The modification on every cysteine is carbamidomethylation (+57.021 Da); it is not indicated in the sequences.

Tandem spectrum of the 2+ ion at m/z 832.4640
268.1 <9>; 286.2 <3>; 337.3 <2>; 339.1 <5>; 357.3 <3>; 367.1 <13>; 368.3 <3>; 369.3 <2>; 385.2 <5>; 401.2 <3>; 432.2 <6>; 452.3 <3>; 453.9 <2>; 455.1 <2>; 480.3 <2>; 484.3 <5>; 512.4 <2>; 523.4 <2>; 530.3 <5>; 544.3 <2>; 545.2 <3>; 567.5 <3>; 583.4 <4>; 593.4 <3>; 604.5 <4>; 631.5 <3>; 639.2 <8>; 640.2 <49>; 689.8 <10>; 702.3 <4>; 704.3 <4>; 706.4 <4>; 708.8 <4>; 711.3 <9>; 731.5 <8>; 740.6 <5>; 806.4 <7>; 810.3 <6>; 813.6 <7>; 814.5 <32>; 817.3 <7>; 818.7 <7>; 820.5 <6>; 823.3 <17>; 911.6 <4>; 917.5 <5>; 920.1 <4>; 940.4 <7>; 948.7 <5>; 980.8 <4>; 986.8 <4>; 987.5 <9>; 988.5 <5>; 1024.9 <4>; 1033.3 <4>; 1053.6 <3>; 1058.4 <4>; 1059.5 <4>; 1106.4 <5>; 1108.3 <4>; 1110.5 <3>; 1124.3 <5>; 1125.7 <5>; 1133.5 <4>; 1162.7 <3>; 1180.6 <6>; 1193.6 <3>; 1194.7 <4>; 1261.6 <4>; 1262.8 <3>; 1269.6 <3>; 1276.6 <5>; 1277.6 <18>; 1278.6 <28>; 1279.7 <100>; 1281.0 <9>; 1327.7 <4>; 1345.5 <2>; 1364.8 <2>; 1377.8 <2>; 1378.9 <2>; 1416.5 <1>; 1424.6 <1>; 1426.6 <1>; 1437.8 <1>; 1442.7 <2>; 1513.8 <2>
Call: ALTVPELTQQVFDAK[+4.0251] [0.99]
Modified residues: a SILAC label on K15; Formula: C75H118[2H]4N18O24; Monoisotopic mass: 1662.9130 Da; Precursor error: +0.2 ppm; Share of listed intensity explained: 44%; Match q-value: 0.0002; Organism: Homo sapiens
Marked peaks: 268.1 -> b3-H2O, 286.2 -> b3, 357.3 -> a4, 367.1 -> b4-H2O, 368.3 -> b4-H2O+i, 385.2 -> b4, 484.3 -> y4, 640.2 -> y11(2+), 689.8 -> y12(2+), 706.4 -> b7-H2O, 711.3 -> y6, 823.3 -> precursor-H2O(2+), 940.4 -> y8, 1180.6 -> b11, 1261.6 -> y11-H2O, 1262.8 -> y11-H2O+i, 1279.7 -> y11, 1327.7 -> b12, 1442.7 -> b13, 1513.8 -> b14

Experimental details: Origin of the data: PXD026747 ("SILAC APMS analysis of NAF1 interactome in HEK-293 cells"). The biological source of the sample is Homo sapiens. Experimental condition: strain: Flp-In T-REx 293; material: cells; time: 3 h induction. Digestion enzyme: trypsin. These spectra were measured on LTQ Orbitrap Elite. The fragment scans are low resolution (about ±0.5 m/z).